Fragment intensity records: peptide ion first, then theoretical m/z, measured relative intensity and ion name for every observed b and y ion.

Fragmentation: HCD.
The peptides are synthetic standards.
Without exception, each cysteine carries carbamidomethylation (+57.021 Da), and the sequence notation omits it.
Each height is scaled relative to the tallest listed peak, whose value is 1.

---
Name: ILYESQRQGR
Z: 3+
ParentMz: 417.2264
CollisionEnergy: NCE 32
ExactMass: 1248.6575
mz: [175.119,227.175,232.140,360.199,366.199,430.720,512.252,568.794]
i: [0.03,0.04,0.02,0.02,0.14,0.09,1.00,0.56]
label: ["y1","b2","y2","y3","y6 2+","y7 2+","y8 2+","y9 2+"]

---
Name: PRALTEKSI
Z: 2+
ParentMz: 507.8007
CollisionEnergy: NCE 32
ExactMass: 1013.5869
mz: [132.102,219.134,254.161,325.198,334.690,347.229,398.737,438.282,442.253,539.330,668.373,796.468,883.500]
i: [0.10,0.43,0.09,0.02,0.02,0.07,0.16,0.15,0.81,0.19,1.00,0.78,0.05]
label: ["y1","y2","b2","b3","b6 2+","y3","b7 2+","b4","b8 2+","b5","b6","b7","b8"]

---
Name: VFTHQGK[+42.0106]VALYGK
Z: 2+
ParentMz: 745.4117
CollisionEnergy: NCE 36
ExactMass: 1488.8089
mz: [147.113,204.134,247.144,348.192,367.198,420.722,470.256,480.282,485.251,551.319,571.819,613.309,622.343,650.387,670.331,840.436,877.514,939.505,1005.573,1010.542,1123.626,1142.632,1243.679]
i: [0.39,1.00,0.31,0.06,0.92,0.27,0.15,0.31,0.13,0.26,0.23,0.30,0.15,0.11,0.11,0.56,0.40,0.49,0.20,0.61,0.17,0.12,0.05]
label: ["y1","y2","b2","b3","y3","b7 2+","b8 2+","y4","b4","y5","y10 2+","b5","y11 2+","y6","b6","b7","y8","b8","y9","b9","b10","y10","y11"]

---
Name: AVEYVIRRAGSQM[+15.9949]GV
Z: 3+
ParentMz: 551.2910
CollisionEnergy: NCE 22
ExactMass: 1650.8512
mz: [118.086,171.113,175.108,300.155,322.143,545.793,595.327,665.865,676.859,739.383,741.380,767.893,790.914]
i: [0.05,0.20,0.13,0.03,0.04,0.01,0.04,0.17,0.18,0.40,1.00,0.29,0.04]
label: ["y1","b2","y2","b3","y3","y10 2+","y11 2+","b12 2+","y12 2+","b13 2+","y13 2+","b14 2+","y14 2+"]

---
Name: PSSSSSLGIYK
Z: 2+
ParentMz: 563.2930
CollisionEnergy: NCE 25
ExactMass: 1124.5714
mz: [147.113,185.092,272.124,310.176,359.156,423.260,446.188,480.282,514.767,593.366,680.398,703.326,767.430,816.410,854.462,941.494,979.473,1028.526]
i: [0.07,0.45,0.07,0.19,0.05,0.01,0.03,0.10,0.01,0.04,0.10,0.04,0.19,0.09,0.25,1.00,0.04,0.95]
label: ["y1","b2","b3","y2","b4","y3","b5","y4","y10 2+","y5","y6","b8","y7","b9","y8","y9","b10","y10"]

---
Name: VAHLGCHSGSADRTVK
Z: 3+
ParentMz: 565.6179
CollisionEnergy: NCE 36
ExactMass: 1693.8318
mz: [147.113,171.113,308.172,388.187,421.256,503.330,529.273,637.799,638.308,694.341,762.870,776.426,833.448,920.480,1057.538,1274.591]
i: [0.36,0.12,0.95,0.09,0.14,0.26,0.36,1.00,0.58,1.00,0.29,0.25,0.91,0.99,0.09,0.10]
label: ["y1","b2","b3","b7 2+","b4","y4","y10 2+","y12 2+","b6","y13 2+","y14 2+","y7","y8","y9","y10","y12"]

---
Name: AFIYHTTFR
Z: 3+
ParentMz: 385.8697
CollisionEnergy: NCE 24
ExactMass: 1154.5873
mz: [175.119,219.113,322.187,331.174,412.706,423.235,469.248,524.283,542.782,661.342,824.405]
i: [0.05,0.21,0.03,1.00,0.67,0.11,0.64,0.45,0.28,0.33,0.17]
label: ["y1","b2","y2","y5 2+","y6 2+","y3","y7 2+","y4","y8 2+","y5","y6"]

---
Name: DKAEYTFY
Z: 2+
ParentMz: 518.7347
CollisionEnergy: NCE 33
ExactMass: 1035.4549
mz: [182.081,244.129,315.166,329.150,444.209,607.272,708.320,855.388]
i: [1.00,0.06,0.05,0.33,0.16,0.12,0.22,0.11]
label: ["y1","b2","b3","y2","b4","b5","b6","b7"]

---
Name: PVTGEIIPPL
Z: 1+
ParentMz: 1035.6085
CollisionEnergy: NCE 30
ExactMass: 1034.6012
mz: [197.128,229.155,298.176,326.207,355.198,439.292,484.240,597.324,710.408,807.461]
i: [0.07,0.18,0.15,0.83,0.07,0.03,0.76,1.00,0.28,0.04]
label: ["b2","y2","b3","y3","b4","y4","b5","b6","b7","b8"]